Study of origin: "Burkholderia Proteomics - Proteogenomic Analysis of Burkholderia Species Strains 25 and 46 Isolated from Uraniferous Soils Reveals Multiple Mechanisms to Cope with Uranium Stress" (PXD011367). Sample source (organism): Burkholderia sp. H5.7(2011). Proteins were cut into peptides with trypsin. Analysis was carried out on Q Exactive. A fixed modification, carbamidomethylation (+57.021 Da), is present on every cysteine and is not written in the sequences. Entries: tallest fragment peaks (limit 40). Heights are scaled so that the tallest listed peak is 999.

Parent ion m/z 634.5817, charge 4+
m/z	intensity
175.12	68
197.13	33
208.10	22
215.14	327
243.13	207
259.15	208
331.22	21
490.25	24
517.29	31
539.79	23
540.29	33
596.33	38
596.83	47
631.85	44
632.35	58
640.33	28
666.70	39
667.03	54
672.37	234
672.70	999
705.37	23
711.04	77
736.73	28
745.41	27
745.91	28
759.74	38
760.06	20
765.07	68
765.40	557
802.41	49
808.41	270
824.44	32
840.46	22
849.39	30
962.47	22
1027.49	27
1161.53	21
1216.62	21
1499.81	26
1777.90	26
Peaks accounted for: y1 +R = 175.12, y2 +R = 331.22, y4 +GE = 517.29, y4(2+) = 259.15, y8(2+) = 490.25, y9(2+) +V = 539.79, y10(2+) +L = 596.33, y11(2+) +A = 631.85, y13(2+) +NI = 745.41, y15(2+) +SA = 824.44, y18(3+) +PNR = 672.37, y20(3+) +YD = 765.07, b2 +LE = 243.13, y7-17 = 849.39, y8-17 = 962.47, a2 = 215.14, y10(2+) isotope = 596.83, y11(2+) isotope = 632.35, y13(2+) isotope = 745.91
Best hit: LEYDPNRSANIALVLYADGERR
Estimated probability: 99%
Modified residues: none
Calculated mass: 2534.2877 Da
Share of listed intensity explained: 39%
Bonds covered: 11 of 21
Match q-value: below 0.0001